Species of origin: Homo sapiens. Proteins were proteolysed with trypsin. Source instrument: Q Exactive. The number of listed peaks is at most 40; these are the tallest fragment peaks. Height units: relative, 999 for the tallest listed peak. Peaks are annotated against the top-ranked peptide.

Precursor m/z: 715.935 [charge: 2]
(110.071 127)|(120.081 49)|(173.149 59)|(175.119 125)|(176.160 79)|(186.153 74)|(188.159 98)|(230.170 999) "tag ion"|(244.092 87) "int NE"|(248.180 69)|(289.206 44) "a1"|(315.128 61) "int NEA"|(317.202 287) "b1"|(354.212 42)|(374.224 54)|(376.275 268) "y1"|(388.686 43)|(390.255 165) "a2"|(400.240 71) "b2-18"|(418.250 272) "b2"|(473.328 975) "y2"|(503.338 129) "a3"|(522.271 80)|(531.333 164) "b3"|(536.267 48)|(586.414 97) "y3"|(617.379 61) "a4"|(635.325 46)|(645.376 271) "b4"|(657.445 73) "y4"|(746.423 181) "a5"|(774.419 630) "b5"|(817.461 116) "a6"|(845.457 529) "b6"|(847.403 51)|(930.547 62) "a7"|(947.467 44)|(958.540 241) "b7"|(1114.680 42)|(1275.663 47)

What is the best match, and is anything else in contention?
* [TMT6plex]-STINEALPK[TMT6plex]	0.99

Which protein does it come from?
RalBP1-associated Eps domain-containing protein 2 (REPS2, Q8NFH8), residues 430 to 438.

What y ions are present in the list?
y1, y2, y3 and y4.